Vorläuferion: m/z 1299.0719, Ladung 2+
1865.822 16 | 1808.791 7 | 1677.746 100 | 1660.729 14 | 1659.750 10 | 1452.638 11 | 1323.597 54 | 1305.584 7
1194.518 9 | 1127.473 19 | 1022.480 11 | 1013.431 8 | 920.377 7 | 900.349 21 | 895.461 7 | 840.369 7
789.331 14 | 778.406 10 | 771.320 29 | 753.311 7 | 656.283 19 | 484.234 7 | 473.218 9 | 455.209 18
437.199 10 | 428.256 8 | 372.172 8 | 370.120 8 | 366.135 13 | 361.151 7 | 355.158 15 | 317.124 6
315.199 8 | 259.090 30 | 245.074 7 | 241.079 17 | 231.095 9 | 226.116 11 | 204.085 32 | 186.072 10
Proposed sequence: EEITMQGMPQEPVNIEDGDSYSK [confident]
Modified residues: none; Theoretical neutral mass: 2596.1309 Da; Mass error: -0.6 ppm; Bonds covered: 14 of 22; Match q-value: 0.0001; Precursor neutral mass: 2596.129 Da; Order taken from the database: M5-Q6, P9-Q10, P12-V13, G18-D19, S20-K23
Fragment matches:
* 226.116 = int(PQ)
* 231.095 = a2
* 241.079 = b2-H2O
* 245.074 = int(ED)
* 259.090 = b2
* 317.124 = int(MQG)
* 355.158 = int(PQE)
* 361.151 = int(TMQ)
* 372.172 = b3
* 455.209 = b4-H2O
* 473.218 = b4
* 484.234 = y4
* 656.283 = y6
* 771.320 = y7
* 789.331 = b7
* 900.349 = y8
* 920.377 = b8
* 1013.431 = y9
* 1127.473 = y10
* 1305.584 = y12-H2O
* 1323.597 = y12
* 1452.638 = y13
* 1659.750 = y15-H2O
* 1660.729 = y15-NH3
* 1677.746 = y15
* 1808.791 = y16
* 1865.822 = y17

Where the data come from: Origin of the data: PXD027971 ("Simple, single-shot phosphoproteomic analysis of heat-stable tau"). The study covers Macaca mulatta and Rattus norvegicus. The proteins had been digested by trypsin. For these measurements the instrument was Q Exactive.